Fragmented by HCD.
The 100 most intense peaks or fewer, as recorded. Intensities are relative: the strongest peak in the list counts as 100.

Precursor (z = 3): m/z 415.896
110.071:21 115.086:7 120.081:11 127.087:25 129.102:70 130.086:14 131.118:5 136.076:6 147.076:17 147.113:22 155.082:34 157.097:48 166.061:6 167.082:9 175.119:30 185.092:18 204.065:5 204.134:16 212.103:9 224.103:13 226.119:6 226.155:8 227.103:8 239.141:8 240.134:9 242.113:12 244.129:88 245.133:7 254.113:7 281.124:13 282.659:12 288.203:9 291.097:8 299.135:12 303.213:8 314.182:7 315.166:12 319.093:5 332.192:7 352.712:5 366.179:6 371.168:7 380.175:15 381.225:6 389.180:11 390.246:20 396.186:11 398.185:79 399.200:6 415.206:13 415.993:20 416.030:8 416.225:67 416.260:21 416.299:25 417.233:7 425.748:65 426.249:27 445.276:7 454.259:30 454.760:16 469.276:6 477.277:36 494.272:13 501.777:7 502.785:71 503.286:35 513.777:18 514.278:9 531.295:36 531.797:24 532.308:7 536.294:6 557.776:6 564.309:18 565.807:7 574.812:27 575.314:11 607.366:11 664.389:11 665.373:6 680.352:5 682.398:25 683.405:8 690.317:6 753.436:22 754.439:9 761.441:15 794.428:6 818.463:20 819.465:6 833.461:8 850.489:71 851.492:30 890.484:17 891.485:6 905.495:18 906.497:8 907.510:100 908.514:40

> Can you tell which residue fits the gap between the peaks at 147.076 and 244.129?
A difference of 97.053 is observed; it matches proline (P), residue mass 97.053.

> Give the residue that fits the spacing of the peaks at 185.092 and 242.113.
Delta = 57.021; match: glycine (G) (residue mass 57.021).

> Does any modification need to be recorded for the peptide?
No modification to report.

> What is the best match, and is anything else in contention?
PSGPGPAGRPKPQ
How sure: very strong, 99%

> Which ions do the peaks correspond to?
y1 at 147.076 | y2 at 244.129 | y4 at 469.276 | y6 at 682.398 | y7 at 753.436 | y8 at 850.489 | y8++ at 425.748 | y9 at 907.510 | y9++ at 454.259 | y10++ at 502.785 | y11++ at 531.295 | y12++ at 574.812 | b2 at 185.092 | b3 at 242.113 | b5 at 396.186 | b11++ at 501.777 | y2-H2O at 226.119 | y2-NH3 at 227.103 | y6-NH3 at 665.373 | y8-NH3 at 833.461 | y9-NH3 at 890.484 | y10-NH3++ at 494.272 | y12-H2O++ at 565.807 | b2-H2O at 167.082 | b3-H2O at 224.103 | a2 at 157.097 | internal GP-CO at 127.087 | internal GP at 155.082 | internal GPG at 212.103 | internal PK at 226.155 | internal SGPG at 299.135 | internal PGPAGR at 536.294 | internal PAGRPK at 607.366 | y2 isotope at 245.133 | y8++ isotope at 426.249 | y9++ isotope at 454.760 | y10++ isotope at 503.286 | y11++ isotope at 531.797 | y12++ isotope at 575.314 | y6 isotope at 683.405 | y7 isotope at 754.439 | y8 isotope at 851.492 | y9-NH3 isotope at 891.485 | y9 isotope at 908.514

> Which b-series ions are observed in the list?
b2, b3, b5 and b11.

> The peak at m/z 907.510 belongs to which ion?
The signal at m/z 907.510 is annotated y9: the last 9 residues (GPAGRPKPQ), charge 1+.

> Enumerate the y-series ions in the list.
y1, y2, y4, y6, y7, y8, y9, y10, y11 and y12.